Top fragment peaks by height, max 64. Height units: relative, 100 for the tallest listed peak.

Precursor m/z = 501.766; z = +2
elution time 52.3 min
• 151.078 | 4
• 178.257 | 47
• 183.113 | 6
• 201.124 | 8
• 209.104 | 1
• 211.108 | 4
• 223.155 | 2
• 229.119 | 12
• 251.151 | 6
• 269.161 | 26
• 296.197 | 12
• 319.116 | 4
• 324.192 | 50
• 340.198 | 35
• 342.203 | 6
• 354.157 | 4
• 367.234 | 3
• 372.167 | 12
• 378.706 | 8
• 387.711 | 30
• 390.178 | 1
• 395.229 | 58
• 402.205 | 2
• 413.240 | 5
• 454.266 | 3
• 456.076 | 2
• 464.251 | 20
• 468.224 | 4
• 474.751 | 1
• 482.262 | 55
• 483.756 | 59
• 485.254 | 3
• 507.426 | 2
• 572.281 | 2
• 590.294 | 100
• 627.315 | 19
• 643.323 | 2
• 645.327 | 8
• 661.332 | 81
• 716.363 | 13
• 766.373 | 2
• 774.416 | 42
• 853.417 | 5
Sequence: EVIASYAHL, probability 99%
Explained intensity: 74%; Bond coverage: 5 of 8; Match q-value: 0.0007; From protein: von Willebrand factor (VWF, P04275); Residues: 2175-2183
Annotated peaks:
mz,ion
590.294,y5
661.332,y6
395.229,b4-18
482.262,b5-18
324.192,b3-18
774.416,y7
340.198,y3
387.711,y7^2+
269.161,y2
716.363,b7-18
372.167,int YAH
229.119,b2
201.124,a2
378.706,y7-18^2+
645.327,b6-18
251.151,y2-18
342.203,b3
853.417,b8-18
413.240,b4
211.108,b2-18
485.254,y4-18
572.281,y5-18
643.323,y6-18
209.104,int AH

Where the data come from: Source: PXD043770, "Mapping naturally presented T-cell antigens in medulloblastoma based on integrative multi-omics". The sample was sourced from Homo sapiens. Recorded for this sample: material: brain tumor tissue; clinical group: medulloblastoma; extract: HLA class I immunoprecipitation (W6/32). Enzyme: none (no digestion step). How were the spectra acquired? On Orbitrap Fusion Lumos, using CID.